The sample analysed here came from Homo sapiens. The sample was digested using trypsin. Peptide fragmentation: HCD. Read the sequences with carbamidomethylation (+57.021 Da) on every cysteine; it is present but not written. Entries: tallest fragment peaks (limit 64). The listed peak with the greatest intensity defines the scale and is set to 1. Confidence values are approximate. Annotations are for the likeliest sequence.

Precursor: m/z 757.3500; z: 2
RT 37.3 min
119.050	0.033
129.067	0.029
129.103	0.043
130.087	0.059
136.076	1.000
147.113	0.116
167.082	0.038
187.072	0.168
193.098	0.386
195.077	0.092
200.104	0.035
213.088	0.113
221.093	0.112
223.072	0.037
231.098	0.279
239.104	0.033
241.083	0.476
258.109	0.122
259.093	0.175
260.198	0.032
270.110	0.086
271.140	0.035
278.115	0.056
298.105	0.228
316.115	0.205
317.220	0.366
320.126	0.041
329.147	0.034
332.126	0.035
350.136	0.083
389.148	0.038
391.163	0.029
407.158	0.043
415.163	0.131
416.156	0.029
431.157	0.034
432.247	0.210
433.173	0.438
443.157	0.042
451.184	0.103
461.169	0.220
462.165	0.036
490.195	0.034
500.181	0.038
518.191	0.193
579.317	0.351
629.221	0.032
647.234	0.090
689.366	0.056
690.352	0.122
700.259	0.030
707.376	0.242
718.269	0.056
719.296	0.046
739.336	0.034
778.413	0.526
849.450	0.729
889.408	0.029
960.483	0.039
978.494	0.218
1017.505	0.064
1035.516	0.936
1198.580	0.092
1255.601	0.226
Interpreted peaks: 147.113 -> y1 | 260.198 -> y2 | 317.220 -> y3 | 432.247 -> y4 | 579.317 -> y5 | 707.376 -> y6 | 778.413 -> y7 | 849.450 -> y8 | 978.494 -> y9 | 1035.516 -> y10 | 1198.580 -> y11 | 1255.601 -> y12 | 259.093 -> b2 | 316.115 -> b3 | 129.103 -> y1-H2O | 130.087 -> y1-NH3 | 689.366 -> y6-H2O | 690.352 -> y6-NH3 | 960.483 -> y9-H2O | 1017.505 -> y10-H2O | 241.083 -> b2-H2O | 298.105 -> b3-H2O | 461.169 -> b4-H2O | 518.191 -> b5-H2O | 647.234 -> b6-H2O | 718.269 -> b7-H2O | 231.098 -> a2 | 187.072 -> internal EG | 193.098 -> internal GY-CO | 200.104 -> internal AQ | 221.093 -> internal GY | 258.109 -> internal GEA | 271.140 -> internal AAQ | 278.115 -> internal GYG | 320.126 -> internal FDG | 329.147 -> internal GEAA | 332.126 -> internal EGY-H2O | 350.136 -> internal EGY | 391.163 -> internal QFD | 407.158 -> internal EGYG | 136.076 -> immonium Y
Suggested sequence: EEGYGEAAQFDGLK
Match probability: 0.99
PTMs: none
Precursor mass error: +8.1 ppm
Share of listed intensity explained: 85%
Backbone bonds with an ion: 12 of 13
Neutral mass: 1512.685 Da
Order not fixed by the main ion series: none